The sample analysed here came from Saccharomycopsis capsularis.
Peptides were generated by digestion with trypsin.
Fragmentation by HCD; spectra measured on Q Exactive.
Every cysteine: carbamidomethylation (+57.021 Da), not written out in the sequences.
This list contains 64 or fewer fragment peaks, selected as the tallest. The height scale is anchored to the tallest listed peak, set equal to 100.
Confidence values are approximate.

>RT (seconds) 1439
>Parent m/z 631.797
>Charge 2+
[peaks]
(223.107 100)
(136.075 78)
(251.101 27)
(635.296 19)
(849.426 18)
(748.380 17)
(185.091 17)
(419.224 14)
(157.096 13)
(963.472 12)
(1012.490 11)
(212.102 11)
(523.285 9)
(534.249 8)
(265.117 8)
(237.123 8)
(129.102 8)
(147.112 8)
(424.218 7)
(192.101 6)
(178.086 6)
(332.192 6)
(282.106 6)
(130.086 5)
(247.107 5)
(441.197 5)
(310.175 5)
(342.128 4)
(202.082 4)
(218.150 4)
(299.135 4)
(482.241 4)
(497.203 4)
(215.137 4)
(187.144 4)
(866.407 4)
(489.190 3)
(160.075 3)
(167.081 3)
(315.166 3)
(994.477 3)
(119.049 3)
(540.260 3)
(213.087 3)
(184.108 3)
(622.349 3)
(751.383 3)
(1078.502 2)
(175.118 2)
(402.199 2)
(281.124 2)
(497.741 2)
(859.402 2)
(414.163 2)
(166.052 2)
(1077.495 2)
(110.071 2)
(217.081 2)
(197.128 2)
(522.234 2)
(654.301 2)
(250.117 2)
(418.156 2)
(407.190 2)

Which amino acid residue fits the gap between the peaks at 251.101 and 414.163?
The gap equals 163.062 and corresponds to tyrosine (Y), which has a residue mass of 163.063.

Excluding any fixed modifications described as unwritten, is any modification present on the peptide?
Negative.

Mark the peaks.
m/z 147.11: y1
m/z 218.15: y2
m/z 332.19: y3
m/z 419.22: y4
m/z 534.25: y5
m/z 635.30: y6
m/z 748.38: y7
m/z 849.43: y8
m/z 1012.49: y9
m/z 251.10: b2
m/z 414.16: b3
m/z 129.10: y1-H2O
m/z 130.09: y1-NH3
m/z 315.17: y3-NH3
m/z 402.20: y4-NH3
m/z 994.48: y9-H2O
m/z 497.74: y9-H2O++
m/z 497.20: b4-H2O
m/z 223.11: a2
m/z 187.14: int TL-CO
m/z 197.13: int TL-H2O
m/z 202.08: int SN
m/z 215.14: int TL
m/z 217.08: int TD
m/z 237.12: int YT-CO
m/z 247.11: int YT-H2O
m/z 265.12: int YT
m/z 418.16: int TDSN
m/z 136.08: imm(Y)

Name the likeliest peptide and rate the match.
1) SYYTLTDSNAK, 99%

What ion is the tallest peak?
At m/z 223.107: a2, corresponding to the first 2 residues (SY), charge 1+, minus CO.

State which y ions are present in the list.
y1, y2, y3, y4, y5, y6, y7, y8 and y9.